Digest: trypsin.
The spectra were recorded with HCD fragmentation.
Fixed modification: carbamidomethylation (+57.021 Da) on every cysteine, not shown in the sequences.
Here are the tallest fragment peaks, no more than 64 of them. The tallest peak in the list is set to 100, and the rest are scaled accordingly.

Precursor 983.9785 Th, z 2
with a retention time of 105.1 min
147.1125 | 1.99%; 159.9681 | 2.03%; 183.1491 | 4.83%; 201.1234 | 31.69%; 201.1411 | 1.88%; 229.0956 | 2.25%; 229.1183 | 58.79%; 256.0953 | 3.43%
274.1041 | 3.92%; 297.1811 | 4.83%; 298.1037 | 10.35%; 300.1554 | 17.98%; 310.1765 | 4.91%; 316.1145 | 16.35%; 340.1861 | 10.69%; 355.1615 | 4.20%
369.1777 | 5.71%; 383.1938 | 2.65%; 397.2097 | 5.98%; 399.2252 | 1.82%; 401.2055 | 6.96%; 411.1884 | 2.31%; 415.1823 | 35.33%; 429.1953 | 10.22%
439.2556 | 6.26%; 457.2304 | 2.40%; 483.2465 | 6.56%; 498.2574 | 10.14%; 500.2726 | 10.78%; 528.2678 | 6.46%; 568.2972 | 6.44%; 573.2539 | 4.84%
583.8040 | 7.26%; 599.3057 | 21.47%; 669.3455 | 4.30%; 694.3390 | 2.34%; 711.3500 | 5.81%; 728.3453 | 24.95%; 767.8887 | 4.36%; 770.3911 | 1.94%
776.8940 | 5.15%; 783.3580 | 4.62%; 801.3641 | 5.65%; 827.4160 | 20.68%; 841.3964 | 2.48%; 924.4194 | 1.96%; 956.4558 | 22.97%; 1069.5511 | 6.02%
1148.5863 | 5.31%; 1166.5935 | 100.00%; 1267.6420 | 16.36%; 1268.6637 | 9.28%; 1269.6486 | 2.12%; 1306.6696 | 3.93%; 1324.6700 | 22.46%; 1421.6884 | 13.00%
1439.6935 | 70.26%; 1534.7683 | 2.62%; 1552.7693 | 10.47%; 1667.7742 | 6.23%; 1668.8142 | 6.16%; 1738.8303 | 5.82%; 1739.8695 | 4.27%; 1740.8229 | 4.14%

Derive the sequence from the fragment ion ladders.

The precursor appears at m/z 983.9785 with charge 2+; its neutral mass is 1965.942 Da.

y ions: C-terminus first, starting mass water plus a proton (19.018):
y1 147.1125: +128.0947 = K
y2 310.1765: +163.0640 = Y
y3 397.2097: +87.0332 = S
y4 498.2574: +101.0477 = T
y5 599.3057: +101.0483 = T
y6 728.3453: +129.0396 = E
y7 827.4160: +99.0707 = V
y8 956.4558: +129.0398 = E
y9 1069.5511: +113.0953 = L/I
y10 1166.5935: +97.0424 = P
y11 1267.6420: +101.0485 = T
y12 1324.6700: +57.0280 = G
y13 1439.6935: +115.0235 = perhaps D
y14 1552.7693: +113.0758 = L/I
y? 1738.8303: +186.0610 = possibly W, or A + D, or E + G (order not shown)
From the last y ion to the intact peptide (MH+): 228.12 = possibly D + L/I, or E + V (order not shown)

Take a proton (1.007) as the start and read the b series from the N-terminus:
b2 229.1183: +228.1110 = possibly D + L/I, or E + V, or M + P (order not shown)
b3 300.1554: +71.0371 = A
b4 415.1823: +115.0269 = D
b5 528.2678: +113.0855 = L/I
b? 801.3641: +273.0963 = possibly C(+57.02) + L/I, or S + W (order not shown)

These steps get as far as [gap 228.1110]ADL[gap 115.0235]GTPLEVETTSYK, leaving the gaps open. L stands for leucine or isoleucine, which have the same mass.

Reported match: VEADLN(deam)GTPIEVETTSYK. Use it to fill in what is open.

228.1110 Da is VE, whose residues add up to 228.111.
115.0235 Da is N(deam), whose residues add up to 115.027.
Whole peptide: calculated 1965.942 Da, measured 1965.942.

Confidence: 99%
Peaks accounted for:
1166.59  y10
1439.69  y13
229.12  b2
415.18  b4
201.12  a2
728.35  y6
956.46  y8
1324.67  y12
599.31  y5
827.42  y7
300.16  b3
1267.64  y11
316.11  internal EAD
1421.69  y13-H2O
500.27  a5
340.19  internal PIE
1552.77  y14
298.10  internal EAD-H2O
429.20  internal EADL
498.26  y4
583.80  y10++
528.27  b5
568.30  internal PIEVE
439.26  internal PIEV
1069.55  y9
397.21  y3
1738.83  y16
711.35  y13-H2O++
801.36  b8
1148.59  y10-H2O
776.89  y14++
310.18  y2
783.36  b8-H2O
767.89  y14-H2O++
669.35  internal PIEVET
1306.67  y12-H2O
274.10  internal N(deam)GT
256.10  internal N(deam)GT-H2O
1534.77  y14-H2O
147.11  y1